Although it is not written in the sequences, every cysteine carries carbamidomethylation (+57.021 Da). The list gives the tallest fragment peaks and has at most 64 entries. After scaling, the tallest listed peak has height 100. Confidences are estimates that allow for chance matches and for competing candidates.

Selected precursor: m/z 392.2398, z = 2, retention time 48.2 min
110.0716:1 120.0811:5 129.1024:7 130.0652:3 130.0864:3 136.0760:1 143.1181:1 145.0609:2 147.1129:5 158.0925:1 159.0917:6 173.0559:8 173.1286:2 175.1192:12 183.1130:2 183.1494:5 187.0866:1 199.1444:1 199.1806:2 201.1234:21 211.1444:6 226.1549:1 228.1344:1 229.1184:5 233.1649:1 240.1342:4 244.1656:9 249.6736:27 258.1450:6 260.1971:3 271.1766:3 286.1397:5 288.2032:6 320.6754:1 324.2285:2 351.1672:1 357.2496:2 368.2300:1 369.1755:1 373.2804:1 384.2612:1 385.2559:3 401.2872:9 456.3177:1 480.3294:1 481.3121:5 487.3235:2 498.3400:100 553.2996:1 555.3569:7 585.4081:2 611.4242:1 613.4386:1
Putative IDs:
1. DGLPLLR (prob. 80%)
2. another sequence or form (prob. 20%)
Observed mass: 782.465 Da
Interpreted peaks: 145.0609 -> a2; 158.0925 -> y1-NH3; 173.0559 -> b2; 175.1192 -> y1; 183.1494 -> int. LP-CO; 211.1444 -> int. LP; 249.6736 -> y4^2; 258.1450 -> a3; 271.1766 -> y2-NH3; 286.1397 -> b3; 288.2032 -> y2; 324.2285 -> int. LPL; 384.2612 -> y3-NH3; 401.2872 -> y3; 480.3294 -> y4-H2O; 481.3121 -> y4-NH3; 498.3400 -> y4; 611.4242 -> y5

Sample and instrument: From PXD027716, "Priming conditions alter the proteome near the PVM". Taxon: Mus musculus. Sample details: strain: T. gondii ME49 expressing GFP and luciferase; material: bone marrow-derived dendritic cells; treatment: Toxoplasma gondii infection; time: 2 h post-infection. Proteins were subjected to digestion with trypsin. Recorded with HCD fragmentation (instrument: Q Exactive HF).